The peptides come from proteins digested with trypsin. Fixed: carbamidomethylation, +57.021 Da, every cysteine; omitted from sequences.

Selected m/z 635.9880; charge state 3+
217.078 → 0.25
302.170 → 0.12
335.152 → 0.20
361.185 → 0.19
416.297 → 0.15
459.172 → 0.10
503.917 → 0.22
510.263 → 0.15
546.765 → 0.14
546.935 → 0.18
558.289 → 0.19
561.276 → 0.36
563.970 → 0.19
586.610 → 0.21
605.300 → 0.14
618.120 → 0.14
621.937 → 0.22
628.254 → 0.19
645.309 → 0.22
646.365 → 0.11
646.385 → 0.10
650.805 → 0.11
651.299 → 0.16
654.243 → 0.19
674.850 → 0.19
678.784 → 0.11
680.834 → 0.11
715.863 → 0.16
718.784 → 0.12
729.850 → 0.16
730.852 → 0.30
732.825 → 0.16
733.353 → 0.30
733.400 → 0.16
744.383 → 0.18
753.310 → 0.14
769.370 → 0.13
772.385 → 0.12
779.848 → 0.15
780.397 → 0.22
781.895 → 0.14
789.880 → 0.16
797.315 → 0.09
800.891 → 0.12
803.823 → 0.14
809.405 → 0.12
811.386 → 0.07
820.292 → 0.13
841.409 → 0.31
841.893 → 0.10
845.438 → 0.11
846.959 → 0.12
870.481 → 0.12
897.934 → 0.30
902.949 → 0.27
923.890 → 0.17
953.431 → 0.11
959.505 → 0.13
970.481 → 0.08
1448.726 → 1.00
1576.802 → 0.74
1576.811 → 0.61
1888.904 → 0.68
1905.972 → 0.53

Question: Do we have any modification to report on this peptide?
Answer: Modifications to report: none.

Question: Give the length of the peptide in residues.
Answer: 17 residues.

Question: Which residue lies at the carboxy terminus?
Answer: Lysine (K).

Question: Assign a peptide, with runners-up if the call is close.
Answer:
1) TDIQTNLYSHSIGDTIK | 99%

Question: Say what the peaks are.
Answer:
217.078,b2
302.170,a3
646.385,y6
715.863,b13 2+
733.400,y7
769.370,b7-NH3
780.397,y14-NH3 2+
845.438,y15 2+
870.481,y8
902.949,y16 2+
1448.726,y13
1576.802,y14

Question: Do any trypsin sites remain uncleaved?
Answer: None were missed.

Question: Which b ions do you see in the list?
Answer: b2 and b13.

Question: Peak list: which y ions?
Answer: y6, y7, y8, y13, y14, y15 and y16.

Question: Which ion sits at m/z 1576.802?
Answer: The peak at m/z 1576.802 is assigned to y14, which represents the last 14 residues (QTNLYSHSIGDTIK), charge 1+.